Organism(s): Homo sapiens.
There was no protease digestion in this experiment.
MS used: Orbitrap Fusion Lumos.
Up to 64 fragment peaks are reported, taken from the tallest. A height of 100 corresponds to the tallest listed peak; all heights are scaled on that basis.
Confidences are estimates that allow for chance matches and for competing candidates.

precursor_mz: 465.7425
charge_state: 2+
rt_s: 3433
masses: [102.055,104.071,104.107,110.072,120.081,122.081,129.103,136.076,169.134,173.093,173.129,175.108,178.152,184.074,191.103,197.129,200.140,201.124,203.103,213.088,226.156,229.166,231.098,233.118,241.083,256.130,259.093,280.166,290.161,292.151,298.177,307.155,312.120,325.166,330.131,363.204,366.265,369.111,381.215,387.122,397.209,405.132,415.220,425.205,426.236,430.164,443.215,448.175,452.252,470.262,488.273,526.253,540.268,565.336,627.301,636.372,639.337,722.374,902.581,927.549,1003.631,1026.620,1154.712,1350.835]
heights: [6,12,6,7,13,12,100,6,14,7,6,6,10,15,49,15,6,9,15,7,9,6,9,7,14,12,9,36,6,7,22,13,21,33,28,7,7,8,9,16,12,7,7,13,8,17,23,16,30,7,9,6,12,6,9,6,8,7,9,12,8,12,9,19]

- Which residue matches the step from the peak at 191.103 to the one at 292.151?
  Delta = 101.048; match: threonine (T) (residue mass 101.048).

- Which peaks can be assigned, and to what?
  y2 191.103, y3 292.151, y5 488.273, b2 259.093, b3 330.131, b4 443.215, b5 540.268, b6 639.337, y2-H2O 173.093, y5-H2O 470.262, b2-H2O 241.083, b3-H2O 312.120, b4-H2O 425.205, b7-H2O 722.374, a1 102.055, a2 231.098, a4 415.220, PVT-H2O internal 280.166, PVT internal 298.177

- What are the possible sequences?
  EEALPVTTA
Confidence in the match: confident, 99%
Alternative assignments: none found

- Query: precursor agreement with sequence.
  The theoretical value, m/z 465.7426, yields a relative error of -0.1 ppm.

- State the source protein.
  Histone H1.10 (H1-10, Q92522), residues 6 to 14.